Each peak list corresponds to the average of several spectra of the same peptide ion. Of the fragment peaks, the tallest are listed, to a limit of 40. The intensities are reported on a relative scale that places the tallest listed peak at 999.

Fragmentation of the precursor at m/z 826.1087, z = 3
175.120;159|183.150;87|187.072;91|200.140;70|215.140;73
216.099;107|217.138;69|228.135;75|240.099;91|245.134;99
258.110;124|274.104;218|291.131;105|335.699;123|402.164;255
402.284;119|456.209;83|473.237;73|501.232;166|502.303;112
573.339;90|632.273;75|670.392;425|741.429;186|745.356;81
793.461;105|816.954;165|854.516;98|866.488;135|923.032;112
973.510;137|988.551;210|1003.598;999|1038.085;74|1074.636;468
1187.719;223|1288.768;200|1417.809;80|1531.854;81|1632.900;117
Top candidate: SGEQVMLVTNETLAPLYLDKVR (0.99)
Modified residues: none; Calculated monoisotopic mass: 2475.3043 Da; Intensity explained: 79%; Source protein: 3-dehydroquinate synthase (aroB, P07639); Residues: 33-54; Residues whose order the peaks leave open: S1-E3, P15-L16, Y17-D19, K20-V21
Labelled peaks: {"175.120": "y1", "402.284": "y3", "793.461": "y6", "1003.598": "y8", "502.303": "y8^2+", "1074.636": "y9", "1187.719": "y10", "1288.768": "y11", "1417.809": "y12", "1531.854": "y13", "1632.900": "y14", "816.954": "y14^2+", "866.488": "y15^2+", "923.032": "y16^2+", "988.551": "y17^2+", "1038.085": "y18^2+", "274.104": "b3", "402.164": "b4", "501.232": "b5", "632.273": "b6", "745.356": "b7", "473.237": "a5", "187.072": "internal GE", "200.140": "internal QV-CO", "215.140": "internal TL", "216.099": "internal TN", "217.138": "internal ML-CO", "228.135": "internal QV", "240.099": "internal EQ-H2O", "245.134": "internal ML", "258.110": "internal EQ"}

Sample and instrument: The sample originates from Escherichia coli. Fragmented by HCD.